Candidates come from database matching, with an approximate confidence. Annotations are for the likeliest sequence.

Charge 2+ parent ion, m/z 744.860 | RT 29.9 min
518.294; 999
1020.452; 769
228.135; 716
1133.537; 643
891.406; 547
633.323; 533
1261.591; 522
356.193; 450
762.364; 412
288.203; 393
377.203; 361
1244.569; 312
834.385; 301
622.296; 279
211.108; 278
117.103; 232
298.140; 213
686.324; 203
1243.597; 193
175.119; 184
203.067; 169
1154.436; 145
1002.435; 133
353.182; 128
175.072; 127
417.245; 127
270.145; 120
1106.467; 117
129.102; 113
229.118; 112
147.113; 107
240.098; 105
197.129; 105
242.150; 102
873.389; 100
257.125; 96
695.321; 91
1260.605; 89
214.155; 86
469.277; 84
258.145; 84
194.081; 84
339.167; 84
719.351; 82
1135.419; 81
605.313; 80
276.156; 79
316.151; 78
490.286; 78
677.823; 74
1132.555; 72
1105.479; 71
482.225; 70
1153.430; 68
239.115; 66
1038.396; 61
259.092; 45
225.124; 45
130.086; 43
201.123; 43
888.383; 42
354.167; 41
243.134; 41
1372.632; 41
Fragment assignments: 175.119: y1 +R, 288.203: y2 +L, 417.245: y3 +E, 518.294: y4 +T, 633.323: y5 +N[Deamidated], 762.364: y6 +E, 891.406: y7 +E, 1020.452: y8 +E, 1133.537: y9 +L, 1261.591: y10 +Q, 228.135: b2 +VQ, 356.193: b3 +Q, 469.277: b4 +L, 873.389: y7-H2O, 1002.435: y8-H2O, 1244.569: y10-NH3, 622.296: y10-H2O++, 1372.632: y11-NH3, 686.324: y11-H2O++, 211.108: b2-NH3, 339.167: b3-NH3, 214.155: int(QL-CO), 225.124: int(LE-H2O), 242.150: int(QL), 243.134: int(LE), 257.125: int(QQ), 259.092: int(EE)
Assignment: VQQLEEEN[Deamidated]TELR
Certainty: 0.99
Other contenders: none
Modifications: deamidation on N8; Chemical formula: C61H101N17O26; Share of listed intensity explained: 67%; Protein match: Rab11 family-interacting protein 4 (RAB11FIP4, Q86YS3); Species: Homo sapiens; Observed mass: 1487.705 Da

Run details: The sample was sourced from Homo sapiens. Cleavage enzyme: trypsin. Frag. method: HCD.